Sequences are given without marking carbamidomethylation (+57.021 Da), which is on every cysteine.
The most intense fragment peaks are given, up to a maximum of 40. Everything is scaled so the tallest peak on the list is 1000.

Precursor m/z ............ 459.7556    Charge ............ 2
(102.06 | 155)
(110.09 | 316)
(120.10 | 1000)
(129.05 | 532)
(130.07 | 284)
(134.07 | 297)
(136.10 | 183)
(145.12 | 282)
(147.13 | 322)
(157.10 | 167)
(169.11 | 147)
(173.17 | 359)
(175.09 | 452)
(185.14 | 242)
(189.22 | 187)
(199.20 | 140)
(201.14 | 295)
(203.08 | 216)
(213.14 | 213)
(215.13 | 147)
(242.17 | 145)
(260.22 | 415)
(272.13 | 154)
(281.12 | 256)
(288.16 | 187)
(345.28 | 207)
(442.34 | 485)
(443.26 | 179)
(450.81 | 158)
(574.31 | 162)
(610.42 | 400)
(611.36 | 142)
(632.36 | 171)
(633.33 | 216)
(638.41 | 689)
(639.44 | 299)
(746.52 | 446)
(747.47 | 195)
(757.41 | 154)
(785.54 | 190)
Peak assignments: 134.07 y1, 281.12 y2, 633.33 y5, 746.52 y6, 173.17 b2, 442.34 b4, 638.41 b6, 785.54 b7, 145.12 a2, 450.81 parent-H2O++, 120.10 imm(F), 443.26 b4 iso1, 639.44 b6 iso1, 747.47 y6 iso1
Candidate: ATIRPVFD
Confidence in the match: almost certain, 98%
Alternative assignments: none close
PTMs: none | Formula: C42H67N11O12 | Calculated monoisotopic mass: 917.4971 Da | Backbone bonds with an ion: 5 of 7 | Protein: Filamin-C (FLNC, Q14315) | Position in protein: 1147-1154 | Organism: Homo sapiens | Neutral mass: 917.497 Da | Order not fixed by the main ion series: A1-T2, P5-V6

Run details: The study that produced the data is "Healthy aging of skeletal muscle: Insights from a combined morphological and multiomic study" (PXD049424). The specimen is from Homo sapiens. Sample conditions: material: skeletal muscle biopsy; clinical group: healthy (no neuromuscular disorder); extract: whole tissue protein lysate, tryptic digest. The peptides come from proteins digested with trypsin. Tandem mass spectra were obtained on Orbitrap Fusion Lumos by means of HCD fragmentation. Fragment masses are of low resolution, good to about 0.5 m/z.